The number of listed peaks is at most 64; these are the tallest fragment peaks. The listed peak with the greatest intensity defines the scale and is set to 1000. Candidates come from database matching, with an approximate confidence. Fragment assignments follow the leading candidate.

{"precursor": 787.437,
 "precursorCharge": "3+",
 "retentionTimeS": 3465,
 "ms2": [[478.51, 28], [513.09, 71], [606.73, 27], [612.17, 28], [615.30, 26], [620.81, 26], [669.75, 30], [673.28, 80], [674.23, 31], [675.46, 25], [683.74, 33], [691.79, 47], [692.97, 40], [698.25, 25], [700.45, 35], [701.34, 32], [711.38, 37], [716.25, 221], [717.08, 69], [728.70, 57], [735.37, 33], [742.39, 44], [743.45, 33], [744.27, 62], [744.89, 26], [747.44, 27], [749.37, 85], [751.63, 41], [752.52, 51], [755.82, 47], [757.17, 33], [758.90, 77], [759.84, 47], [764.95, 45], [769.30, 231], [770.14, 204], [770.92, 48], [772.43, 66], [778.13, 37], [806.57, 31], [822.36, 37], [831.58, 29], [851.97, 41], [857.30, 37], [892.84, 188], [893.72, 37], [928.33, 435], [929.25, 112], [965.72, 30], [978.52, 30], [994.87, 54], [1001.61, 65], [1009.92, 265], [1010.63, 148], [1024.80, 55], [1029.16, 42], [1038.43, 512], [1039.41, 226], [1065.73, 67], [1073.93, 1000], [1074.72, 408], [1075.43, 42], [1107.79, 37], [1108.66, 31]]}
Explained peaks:
y8: 1024.80
y15++: 892.84
y16++: 928.33
y17++: 1009.92
y18++: 1038.43
y19++: 1073.93
y19+++: 716.25
y20+++: 749.37
Candidate: DVAGYAAALELFDRRLPELLK (99%)
Theoretical neutral mass: 2359.2900 Da
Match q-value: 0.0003

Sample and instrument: Protein cleavage by trypsin. The measurements used LTQ Orbitrap Elite as the mass spectrometer and CID for fragmentation. Fragment m/z values are accurate only to about 0.5.